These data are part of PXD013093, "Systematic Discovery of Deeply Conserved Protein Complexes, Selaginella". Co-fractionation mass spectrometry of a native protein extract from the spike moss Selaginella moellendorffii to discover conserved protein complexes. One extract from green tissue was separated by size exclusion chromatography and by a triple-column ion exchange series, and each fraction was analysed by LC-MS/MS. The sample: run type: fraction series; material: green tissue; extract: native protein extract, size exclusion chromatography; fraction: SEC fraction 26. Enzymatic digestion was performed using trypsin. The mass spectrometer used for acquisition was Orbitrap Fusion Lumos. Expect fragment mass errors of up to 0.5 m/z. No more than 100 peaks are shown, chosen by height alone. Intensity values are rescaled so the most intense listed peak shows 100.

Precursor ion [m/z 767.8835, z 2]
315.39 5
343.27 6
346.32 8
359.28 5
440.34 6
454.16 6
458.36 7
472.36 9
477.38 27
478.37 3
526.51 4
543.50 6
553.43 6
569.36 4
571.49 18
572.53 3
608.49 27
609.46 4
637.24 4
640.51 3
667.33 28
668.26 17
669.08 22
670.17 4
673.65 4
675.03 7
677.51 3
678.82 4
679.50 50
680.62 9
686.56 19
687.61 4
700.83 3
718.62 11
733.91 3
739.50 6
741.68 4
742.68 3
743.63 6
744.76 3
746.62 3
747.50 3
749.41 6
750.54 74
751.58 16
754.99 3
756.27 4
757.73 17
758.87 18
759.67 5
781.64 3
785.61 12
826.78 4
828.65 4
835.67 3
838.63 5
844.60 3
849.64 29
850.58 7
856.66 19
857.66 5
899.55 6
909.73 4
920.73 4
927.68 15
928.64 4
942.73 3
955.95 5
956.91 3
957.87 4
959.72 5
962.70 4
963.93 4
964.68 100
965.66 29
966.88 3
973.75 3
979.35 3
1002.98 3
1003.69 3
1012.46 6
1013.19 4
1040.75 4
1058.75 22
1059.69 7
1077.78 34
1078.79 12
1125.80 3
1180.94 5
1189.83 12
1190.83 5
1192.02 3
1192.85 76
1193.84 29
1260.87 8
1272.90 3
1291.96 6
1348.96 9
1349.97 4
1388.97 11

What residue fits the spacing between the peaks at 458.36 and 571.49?
Difference 113.13, in line with leucine or isoleucine (L/I) (residue mass 113.08).

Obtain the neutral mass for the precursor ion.
1533.752 Da, where the mass equals 2 times (m/z − 1.00728).

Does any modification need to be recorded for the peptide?
No modification to report.

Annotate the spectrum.
a4 315.39 | y3 346.32 | b5-H2O 440.34 | b5 458.36 | y4 477.38 | y4 M+1 478.37 | a6 543.50 | b6-H2O 553.43 | b6 571.49 | b6 M+1 572.53 | y5 608.49 | y5 M+1 609.46 | y6 679.50 | y6 M+1 680.62 | b7 686.56 | b7 M+1 687.61 | y14 2+ 718.62 | y7 750.54 | y7 M+1 751.58 | p-H2O 2+ 758.87 | b8 785.61 | a9 828.65 | b9-H2O 838.63 | y8 849.64 | y8 M+1 850.58 | b9 856.66 | b9 M+1 857.66 | b10-H2O 909.73 | b10 927.68 | b10 M+1 928.64 | y9 964.68 | y9 M+1 965.66 | b11-H2O 1040.75 | b11 1058.75 | y10 1077.78 | y10 M+1 1078.79 | b12 1189.83 | b12 M+1 1190.83 | y11 1192.85 | y11 M+1 1193.84 | b13 1260.87 | y13 1348.96 | y13 M+1 1349.97 | b14 1388.97

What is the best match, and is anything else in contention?
VSGVDIDVAAMMAQK
Reliability: near certain